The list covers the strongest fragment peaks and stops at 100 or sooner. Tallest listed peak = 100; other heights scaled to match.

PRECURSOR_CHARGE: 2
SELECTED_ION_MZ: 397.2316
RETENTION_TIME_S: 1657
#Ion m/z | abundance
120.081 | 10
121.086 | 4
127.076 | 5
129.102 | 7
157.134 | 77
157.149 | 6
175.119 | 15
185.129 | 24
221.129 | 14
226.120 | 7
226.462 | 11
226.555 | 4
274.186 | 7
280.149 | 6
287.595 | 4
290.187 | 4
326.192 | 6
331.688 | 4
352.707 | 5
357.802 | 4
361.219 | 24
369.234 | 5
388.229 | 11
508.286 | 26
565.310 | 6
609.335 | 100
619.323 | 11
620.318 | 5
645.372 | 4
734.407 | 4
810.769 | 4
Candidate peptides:
  ALTFSVR [95%]
Mods: none | Formula: C36H60N10O10 | Explained intensity: 70% | Backbone bonds with an ion: 5 of 6 | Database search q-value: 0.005
Peak identities: {"120.08": "imm. F", "157.13": "a(2)+", "175.12": "y(1)+", "185.13": "b(2)+", "274.19": "y(2)+", "352.71": "y(6)-H2O++", "361.22": "y(3)+", "388.23": "precursor-H2O++", "508.29": "y(4)+", "609.34": "y(5)+"}

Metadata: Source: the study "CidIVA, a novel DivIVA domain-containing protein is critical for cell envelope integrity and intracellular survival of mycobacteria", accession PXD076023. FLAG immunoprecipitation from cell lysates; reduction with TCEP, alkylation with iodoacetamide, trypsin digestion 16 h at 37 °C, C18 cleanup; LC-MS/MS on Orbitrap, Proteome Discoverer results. Experimental condition: organism: Mycobacterium smegmatis; material: cell lysate immunoprecipitate; treatment: anti-FLAG pull-down; time: 12 h growth. Digest: trypsin. The peptide ions were fragmented by HCD; the mass spectrometer was orbitrap.